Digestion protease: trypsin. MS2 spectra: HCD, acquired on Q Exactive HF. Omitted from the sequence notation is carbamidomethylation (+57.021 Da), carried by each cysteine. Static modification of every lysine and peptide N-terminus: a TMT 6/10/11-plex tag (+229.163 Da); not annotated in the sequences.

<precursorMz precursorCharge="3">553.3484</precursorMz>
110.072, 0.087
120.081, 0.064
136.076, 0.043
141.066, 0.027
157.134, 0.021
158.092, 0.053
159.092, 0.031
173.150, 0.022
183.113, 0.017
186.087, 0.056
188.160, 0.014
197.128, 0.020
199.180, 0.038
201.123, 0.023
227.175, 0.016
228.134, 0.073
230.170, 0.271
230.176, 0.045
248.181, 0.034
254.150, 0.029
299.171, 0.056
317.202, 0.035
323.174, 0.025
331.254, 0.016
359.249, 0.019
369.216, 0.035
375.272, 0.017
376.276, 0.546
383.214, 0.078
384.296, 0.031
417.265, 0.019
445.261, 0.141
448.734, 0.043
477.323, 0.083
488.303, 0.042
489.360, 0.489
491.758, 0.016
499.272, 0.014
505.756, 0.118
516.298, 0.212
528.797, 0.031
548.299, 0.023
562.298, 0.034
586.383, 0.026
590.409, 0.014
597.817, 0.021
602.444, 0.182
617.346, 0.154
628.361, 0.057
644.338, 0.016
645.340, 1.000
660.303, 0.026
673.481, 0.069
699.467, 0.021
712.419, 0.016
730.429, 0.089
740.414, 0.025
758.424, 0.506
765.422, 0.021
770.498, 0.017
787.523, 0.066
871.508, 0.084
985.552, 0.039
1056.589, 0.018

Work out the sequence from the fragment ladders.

With a charge of 3+, the precursor at m/z 553.3484 amounts to 1657.023 Da as a neutral molecule.

y ladder, starting at 19.018 for water plus a proton, read from the C-terminus:
y1 376.276: +357.258 = K(+229.16)
y2 489.360: +113.084 = L/I
y3 602.444: +113.084 = L/I
y4 673.481: +71.037 = A
y5 787.523: +114.042 = N
From the final y ion to the full peptide (MH+): 870.51 = a gap, not read here

For the b series, read from the N-terminus and start from a proton (1.007):
b1 317.202: +316.195 = S with the terminal +229.16
b2 445.261: +128.059 = Q
b3 516.298: +71.037 = A
b4 645.340: +129.042 = E
b5 758.424: +113.084 = L/I
b6 871.508: +113.084 = L/I
b7 985.552: +114.044 = N
b8 1056.589: +71.037 = A
Final b -> MH+ less water: 583.43 = a gap, not read here

The matched peptide is SQAEIINALLK, calculated mass 1657.018 Da. Caveat: nothing in these steps tells L from I.

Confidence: confident
Assignments:
internal NA-CO	158.092
internal NA	186.087
internal II-CO	199.180
internal II	227.175
internal IN	228.134
intact tag	230.170
internal INA	299.171
b1+	317.202
y1-NH3+	359.249
y1+	376.276
a2+	417.265
b2+	445.261
a3+	488.303
y2+	489.360
b3-NH3+	499.272
b3+	516.298
y3+	602.444
a4+	617.346
b4+	645.340
y4+	673.481
a5+	730.429
b5-H2O+	740.414
b5+	758.424
y5-NH3+	770.498
y5+	787.523
b6+	871.508
b7+	985.552
b8+	1056.589